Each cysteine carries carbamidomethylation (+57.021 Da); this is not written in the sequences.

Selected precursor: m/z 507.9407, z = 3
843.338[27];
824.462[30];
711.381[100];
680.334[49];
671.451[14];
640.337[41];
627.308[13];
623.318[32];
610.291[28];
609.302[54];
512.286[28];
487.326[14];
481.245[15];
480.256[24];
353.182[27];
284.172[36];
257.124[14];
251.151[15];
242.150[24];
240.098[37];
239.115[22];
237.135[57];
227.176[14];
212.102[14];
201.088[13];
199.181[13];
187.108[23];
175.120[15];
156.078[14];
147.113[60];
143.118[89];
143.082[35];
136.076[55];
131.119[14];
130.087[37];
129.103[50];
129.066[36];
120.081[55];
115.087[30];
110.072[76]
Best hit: QQLQEALAQDLHK (prob. 0.99)
Modifications: none
Calculated mass: 1520.7947 Da
Mass error: +3.7 ppm
Explained intensity: 61%
Protein match: Aldehyde dehydrogenase family 3 member B1 (Aldh3b1, Q80VQ0)
Location: 42-54
Organism: Mus musculus
Order not fixed by the main ion series: L3-E5, D10-L11
Assigned peaks:
immonium H 110.07
y1-H2O+ 129.10
y1-NH3+ 130.09
y1+ 147.11
int EA 201.09
b2-H2O+ 239.12
b2-NH3+ 240.10
int QL 242.15
int LH 251.15
b2+ 257.12
y2+ 284.17
b3-NH3+ 353.18
b4-H2O+ 480.26
b4-NH3+ 481.25
y4+ 512.29
b5-H2O+ 609.30
b5-NH3+ 610.29
y5-NH3+ 623.32
b5+ 627.31
y5+ 640.34
b6-H2O+ 680.33
y6+ 711.38
y7+ 824.46

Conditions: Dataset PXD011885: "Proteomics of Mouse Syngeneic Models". Sample: Mus musculus. Experimental condition: strain: RENCA; tumor type: renal cancer; extract: membrane-enriched fraction. Digestion: trypsin. Fragment spectra were generated by HCD and measured on Q Exactive.